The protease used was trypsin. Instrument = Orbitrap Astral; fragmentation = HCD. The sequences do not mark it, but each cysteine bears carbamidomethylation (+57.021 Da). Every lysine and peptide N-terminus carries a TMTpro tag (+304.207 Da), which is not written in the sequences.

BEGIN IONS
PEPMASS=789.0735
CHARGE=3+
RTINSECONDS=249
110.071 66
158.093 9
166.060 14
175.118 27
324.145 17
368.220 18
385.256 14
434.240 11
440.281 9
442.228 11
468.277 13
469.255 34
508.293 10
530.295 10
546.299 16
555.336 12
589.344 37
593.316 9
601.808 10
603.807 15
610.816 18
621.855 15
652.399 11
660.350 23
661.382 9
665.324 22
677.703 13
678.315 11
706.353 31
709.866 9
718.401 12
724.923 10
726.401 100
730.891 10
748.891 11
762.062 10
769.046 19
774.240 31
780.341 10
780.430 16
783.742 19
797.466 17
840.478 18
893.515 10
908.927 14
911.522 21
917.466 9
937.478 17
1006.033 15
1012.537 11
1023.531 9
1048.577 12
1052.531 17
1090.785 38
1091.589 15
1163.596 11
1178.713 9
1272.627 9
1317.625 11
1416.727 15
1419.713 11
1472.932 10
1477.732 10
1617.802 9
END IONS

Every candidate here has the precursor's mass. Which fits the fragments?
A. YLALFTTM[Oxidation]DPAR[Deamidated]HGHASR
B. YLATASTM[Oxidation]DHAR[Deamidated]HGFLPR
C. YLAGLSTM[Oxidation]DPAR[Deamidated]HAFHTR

Answer: B

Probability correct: 0.85
Peak annotations: 110.071 -> H immonium; 158.093 -> y1-NH3; 175.118 -> y1; 385.256 -> y3; 440.281 -> a1; 468.277 -> b1; 469.255 -> y8-NH3^2+; 546.299 -> y9^2+; 589.344 -> y5; 603.807 -> y10^2+; 652.399 -> b3; 706.353 -> b10^2+; 726.401 -> y6; 893.515 -> b6-H2O; 908.927 -> b14-NH3^2+; 911.522 -> b6; 917.466 -> b14^2+; 1091.589 -> y9; 1477.732 -> y13-CH4SO